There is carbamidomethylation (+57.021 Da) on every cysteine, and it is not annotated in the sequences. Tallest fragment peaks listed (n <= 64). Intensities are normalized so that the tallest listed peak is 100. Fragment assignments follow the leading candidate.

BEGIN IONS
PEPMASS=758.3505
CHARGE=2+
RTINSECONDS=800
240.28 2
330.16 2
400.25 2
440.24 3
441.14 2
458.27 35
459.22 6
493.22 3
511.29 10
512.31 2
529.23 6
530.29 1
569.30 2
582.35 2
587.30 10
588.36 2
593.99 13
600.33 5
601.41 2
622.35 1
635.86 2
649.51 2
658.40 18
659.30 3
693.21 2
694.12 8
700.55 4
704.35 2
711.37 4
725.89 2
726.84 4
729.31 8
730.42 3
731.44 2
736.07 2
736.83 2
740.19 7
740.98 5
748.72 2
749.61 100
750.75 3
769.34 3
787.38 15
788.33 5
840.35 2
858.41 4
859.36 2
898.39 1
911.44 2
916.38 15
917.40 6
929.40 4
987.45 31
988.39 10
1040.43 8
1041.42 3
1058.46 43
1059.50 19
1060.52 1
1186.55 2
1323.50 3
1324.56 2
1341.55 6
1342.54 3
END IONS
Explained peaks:
587.30: y5
658.40: y6 +A
787.38: y7 +E
916.38: y8 +E
987.45: y9 +A
1058.46: y10 +A
593.99: y11^2+ +K
694.12: y13^2+ +AE
330.16: b3 +EAE
529.23: b5 +KA
600.33: b6 +A
729.31: b7 +E
858.41: b8 +E
929.40: b9 +A
1341.55: b13
769.34: y7-H2O
898.39: y8-H2O
511.29: b5-H2O
582.35: b6-H2O
711.37: b7-H2O
840.35: b8-H2O
911.44: b9-H2O
1323.50: b13-H2O
458.27: y4 or b4
1040.43: b10-H2O or y10-H2O
749.61: p-H2O^2+
530.29: b5 isotope
588.36: y5 isotope
601.41: b6 isotope
659.30: y6 isotope
730.42: b7 isotope
788.33: y7 isotope
859.36: b8 isotope
917.40: y8 isotope
988.39: y9 isotope
1059.50: y10 isotope
1342.54: b13 isotope
Call: EAEKAAEEAEPADR
Assignment confidence: 0.99
Elemental formula: C61H98N18O27
Residues whose order the peaks leave open: A2-E3, E10-D13

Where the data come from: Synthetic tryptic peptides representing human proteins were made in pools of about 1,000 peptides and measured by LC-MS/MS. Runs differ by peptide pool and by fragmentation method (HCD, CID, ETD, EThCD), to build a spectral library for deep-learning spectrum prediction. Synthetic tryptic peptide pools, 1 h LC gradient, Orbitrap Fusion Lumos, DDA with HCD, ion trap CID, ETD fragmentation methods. Sample details: run type: standard; material: synthetic tryptic peptide pool. Note that fragmentation was by CID. Fragment masses are of low resolution, good to about 0.5 m/z. Material: synthetic peptides.